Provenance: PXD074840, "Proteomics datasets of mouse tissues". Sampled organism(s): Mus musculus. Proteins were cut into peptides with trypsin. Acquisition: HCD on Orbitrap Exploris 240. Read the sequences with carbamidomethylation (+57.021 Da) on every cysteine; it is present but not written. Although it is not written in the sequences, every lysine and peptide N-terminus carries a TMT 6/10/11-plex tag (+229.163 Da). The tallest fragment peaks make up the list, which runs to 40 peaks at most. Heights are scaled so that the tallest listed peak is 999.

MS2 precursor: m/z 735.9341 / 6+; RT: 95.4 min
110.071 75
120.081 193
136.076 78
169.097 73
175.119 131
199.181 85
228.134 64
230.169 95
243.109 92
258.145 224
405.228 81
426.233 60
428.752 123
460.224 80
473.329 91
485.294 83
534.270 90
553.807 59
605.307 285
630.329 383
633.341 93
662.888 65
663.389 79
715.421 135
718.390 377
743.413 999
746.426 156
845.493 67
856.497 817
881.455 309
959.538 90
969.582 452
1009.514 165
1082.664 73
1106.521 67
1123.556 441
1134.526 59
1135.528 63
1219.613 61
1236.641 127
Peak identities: 473.329 y2 | 110.071 Imm-H | 120.081 Imm-F | 230.169 tag ion
Interpretation: IPEPALIFRDEIDLLALHQAGQLTLILVDHHILPK (prob. 55%); KPAGLEWVQPAANITVAARRQLLELLM[+15.9949]AGVLQIPLR (prob. 10%)
Another precursor seems to contribute: DDIGIILINQYIAEMVR (3+), giving 175.119 y1 | 405.228 y3 | 460.224 b2 | 534.270 y4 | 605.307 y5 | 630.329 b4 | 718.390 y6 | 743.413 b5 | 856.497 b6 | 881.455 y7 | 969.582 b7 | 1009.514 y8 | 1082.664 b8 | 1123.556 y9 | 1236.641 y10